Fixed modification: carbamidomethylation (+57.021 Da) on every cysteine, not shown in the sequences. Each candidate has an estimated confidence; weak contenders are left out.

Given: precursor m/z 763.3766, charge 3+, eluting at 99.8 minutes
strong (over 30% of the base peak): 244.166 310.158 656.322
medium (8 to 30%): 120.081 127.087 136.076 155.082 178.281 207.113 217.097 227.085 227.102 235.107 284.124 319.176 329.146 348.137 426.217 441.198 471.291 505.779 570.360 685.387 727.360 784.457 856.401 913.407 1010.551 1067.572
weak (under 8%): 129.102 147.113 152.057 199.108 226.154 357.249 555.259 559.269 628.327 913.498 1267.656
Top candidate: FSMPGFK[Biotin]AEGPEVDVNLPK [90%]
Mods: biotinylation on K7 | Formula: C104H158N24O30S2 | Calculated monoisotopic mass: 2287.1017 Da | Precursor error: +2.7 ppm | Backbone bonds with an ion: 12 of 18 | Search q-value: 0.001 | Protein match: AHNAK nucleoprotein (Ahnak, E9Q616) | Taxon: Mus musculus | Neutral mass: 2287.108 Da | Order not shown by the fragments: F1-S2, M3-K7, A8-E9
Ion assignments: y1 147.113; y2 244.166; y3 357.249; y4 471.291; y5 570.360; y6 685.387; y7 784.457; y8 913.498; y9 1010.551; y9(2+) 505.779; y10 1067.572; y12 1267.656; b2 235.107; y1-H2O 129.102; y2-H2O 226.154; b2-H2O 217.097; b3-H2O 348.137; a2 207.113; internal PG-CO 127.087; internal PG 155.082; internal PE-CO 199.108; internal PE 227.102; internal EGP 284.124; internal DVN 329.146; internal K[Biotin]A 426.217; internal PEVD 441.198; internal K[Biotin]AE 555.259; internal GFK[Biotin] 559.269; internal PGFK[Biotin] 656.322; internal PGFK[Biotin]A 727.360; internal PGFK[Biotin]AE 856.401; imm(F) 120.081

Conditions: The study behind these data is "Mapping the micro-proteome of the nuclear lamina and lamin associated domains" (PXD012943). The sample was sourced from Mus musculus. The protease used was trypsin. Instrument: LTQ Orbitrap, HCD.